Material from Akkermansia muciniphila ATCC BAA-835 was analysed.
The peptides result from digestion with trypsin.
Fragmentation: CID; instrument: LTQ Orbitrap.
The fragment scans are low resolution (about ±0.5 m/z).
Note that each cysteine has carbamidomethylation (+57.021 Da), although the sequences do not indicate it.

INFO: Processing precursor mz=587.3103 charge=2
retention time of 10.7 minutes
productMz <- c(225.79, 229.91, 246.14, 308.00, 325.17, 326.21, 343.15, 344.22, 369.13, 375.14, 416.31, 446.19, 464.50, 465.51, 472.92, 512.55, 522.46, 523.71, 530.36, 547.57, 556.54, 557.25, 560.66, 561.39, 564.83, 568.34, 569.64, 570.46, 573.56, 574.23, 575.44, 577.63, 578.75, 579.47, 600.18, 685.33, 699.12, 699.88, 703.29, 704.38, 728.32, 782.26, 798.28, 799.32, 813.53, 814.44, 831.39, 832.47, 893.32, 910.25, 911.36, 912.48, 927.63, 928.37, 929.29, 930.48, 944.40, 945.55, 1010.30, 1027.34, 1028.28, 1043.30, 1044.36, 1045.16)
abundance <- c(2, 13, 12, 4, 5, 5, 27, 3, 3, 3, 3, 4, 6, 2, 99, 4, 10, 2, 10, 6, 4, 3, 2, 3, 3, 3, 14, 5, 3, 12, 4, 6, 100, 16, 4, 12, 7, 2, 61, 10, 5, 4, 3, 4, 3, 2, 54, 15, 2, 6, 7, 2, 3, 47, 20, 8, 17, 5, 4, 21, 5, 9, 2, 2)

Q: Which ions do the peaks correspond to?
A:
y2	246.14
y3	375.14
y4	446.19
y5	574.23
y6	703.29
y7	831.39
y8	944.40
y8^2+	472.92
y9^2+	530.36
b2	229.91
b3	343.15
b5	600.18
b6	728.32
b7	799.32
b8	928.37
b9	1027.34
y5-NH3	557.25
y6-H2O	685.33
b3-H2O	325.17
b3-NH3	326.21
b7-NH3	782.26
b8-NH3	911.36
y6 isotope	704.38
y7 isotope	832.47
b8-NH3 isotope	912.48
b8 isotope	929.29
y8 isotope	945.55
b9 isotope	1028.28

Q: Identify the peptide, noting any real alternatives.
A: NDLKEQAEVK 99%

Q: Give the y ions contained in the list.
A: y2, y3, y4, y5, y6, y7, y8 and y9.

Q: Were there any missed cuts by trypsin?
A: 1 found, after K4.

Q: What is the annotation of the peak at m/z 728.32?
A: mz=728.32; ion=b6; description=the first 6 residues (NDLKEQ), charge 1+

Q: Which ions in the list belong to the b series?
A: b2, b3, b5, b6, b7, b8 and b9.